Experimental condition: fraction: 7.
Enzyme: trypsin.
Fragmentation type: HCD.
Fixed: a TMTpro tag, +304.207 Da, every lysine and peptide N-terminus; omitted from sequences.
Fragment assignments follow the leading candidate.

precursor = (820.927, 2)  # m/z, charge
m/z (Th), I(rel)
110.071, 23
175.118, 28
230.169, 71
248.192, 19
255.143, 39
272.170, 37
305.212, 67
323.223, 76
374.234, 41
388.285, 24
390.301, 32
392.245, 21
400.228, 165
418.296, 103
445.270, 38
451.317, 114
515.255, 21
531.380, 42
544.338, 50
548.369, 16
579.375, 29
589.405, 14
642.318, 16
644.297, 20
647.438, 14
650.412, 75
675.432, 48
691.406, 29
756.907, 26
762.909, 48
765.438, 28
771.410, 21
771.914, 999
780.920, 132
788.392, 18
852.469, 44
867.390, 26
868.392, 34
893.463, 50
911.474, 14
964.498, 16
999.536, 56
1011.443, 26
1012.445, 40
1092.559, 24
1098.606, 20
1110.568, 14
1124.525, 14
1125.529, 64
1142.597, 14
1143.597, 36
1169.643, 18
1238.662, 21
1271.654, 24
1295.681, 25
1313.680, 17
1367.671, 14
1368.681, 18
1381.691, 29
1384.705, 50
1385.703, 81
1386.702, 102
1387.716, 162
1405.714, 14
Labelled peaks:
m/z 451.32: y1
m/z 579.38: y2
m/z 650.41: y3
m/z 765.44: y4
m/z 852.47: y5
m/z 999.54: y6
m/z 1098.61: y7
m/z 1169.64: y8
m/z 642.32: b3
m/z 445.27: b2-H3PO4
m/z 544.34: b3-H3PO4
m/z 691.41: b4-H3PO4
m/z 893.46: b6-H3PO4
m/z 964.50: b7-H3PO4
m/z 1092.56: b8-H3PO4
m/z 515.26: a2
m/z 305.21: tag ion
First choice: S(ph)AVFSDAQK
Confidence: confident
Close rivals: none
Share of listed intensity explained: 19%; Bonds covered: 8 of 8; Neutral mass: 1639.839 Da; Residues the ladder does not order: none